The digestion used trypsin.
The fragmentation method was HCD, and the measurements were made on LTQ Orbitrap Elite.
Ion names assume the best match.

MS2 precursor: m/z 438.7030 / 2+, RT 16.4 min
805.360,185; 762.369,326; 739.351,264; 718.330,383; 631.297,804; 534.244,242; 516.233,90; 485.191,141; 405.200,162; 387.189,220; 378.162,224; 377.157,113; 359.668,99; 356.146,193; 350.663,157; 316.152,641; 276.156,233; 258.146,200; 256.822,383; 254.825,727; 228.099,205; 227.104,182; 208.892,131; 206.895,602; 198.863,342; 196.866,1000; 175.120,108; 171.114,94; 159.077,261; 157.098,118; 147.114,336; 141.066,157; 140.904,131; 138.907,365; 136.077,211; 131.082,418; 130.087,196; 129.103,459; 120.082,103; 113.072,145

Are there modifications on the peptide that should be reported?
No modification to report.

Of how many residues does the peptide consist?
The peptide is 8 residues long.

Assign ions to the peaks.
631.297 -> y5; 316.152 -> y5^2; 129.103 -> y1-H2O; 131.082 -> a2; 718.330 -> y6; 147.114 -> y1; 159.077 -> b2; 534.244 -> y4; 276.156 -> y2; 387.189 -> y3-H2O; 228.099 -> b3-H2O; 258.146 -> y2-H2O; 130.087 -> y1-NH3; 356.146 -> internal-PEE; 805.360 -> y7; 227.104 -> internal-PE; 405.200 -> y3; 350.663 -> y6-H2O^2; 141.066 -> b2-H2O; 485.191 -> internal-PEEE; 359.668 -> y6^2; 516.233 -> y4-H2O

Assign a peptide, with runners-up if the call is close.
ASSPEEEK
Estimated probability: 0.99
Competing matches: none found